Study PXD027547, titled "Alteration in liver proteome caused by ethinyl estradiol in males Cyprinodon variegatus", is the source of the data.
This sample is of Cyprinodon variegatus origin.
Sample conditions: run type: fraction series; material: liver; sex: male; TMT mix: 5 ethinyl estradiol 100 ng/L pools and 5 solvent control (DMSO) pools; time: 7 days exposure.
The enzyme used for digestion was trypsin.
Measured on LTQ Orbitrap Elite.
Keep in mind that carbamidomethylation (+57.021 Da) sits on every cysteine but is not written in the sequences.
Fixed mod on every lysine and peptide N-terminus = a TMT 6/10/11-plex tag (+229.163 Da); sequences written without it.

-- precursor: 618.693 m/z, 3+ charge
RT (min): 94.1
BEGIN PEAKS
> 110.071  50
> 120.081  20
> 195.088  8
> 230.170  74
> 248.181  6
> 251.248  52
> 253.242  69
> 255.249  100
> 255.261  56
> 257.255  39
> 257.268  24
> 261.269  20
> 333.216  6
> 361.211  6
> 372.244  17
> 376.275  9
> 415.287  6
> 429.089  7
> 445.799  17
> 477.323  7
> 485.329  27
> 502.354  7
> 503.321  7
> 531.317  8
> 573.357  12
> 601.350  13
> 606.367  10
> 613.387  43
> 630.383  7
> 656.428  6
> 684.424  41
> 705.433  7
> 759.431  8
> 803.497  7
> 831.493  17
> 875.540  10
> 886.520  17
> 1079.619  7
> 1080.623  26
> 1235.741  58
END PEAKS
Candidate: AALQAFHGEGKPIG, probability 85%
Calculated monoisotopic mass: 1853.0565 Da
Matched intensity: 36%
Cleavages seen: 6 of 13
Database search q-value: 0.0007
Ions assigned:
  110.071 H immonium
  120.081 F immonium
  230.170 cleaved tag
  372.244 b2
  485.329 b3
  601.350 int(GEGK)
  613.387 b4
  656.428 a5
  684.424 b5
  803.497 a6
  831.493 b6
  886.520 y7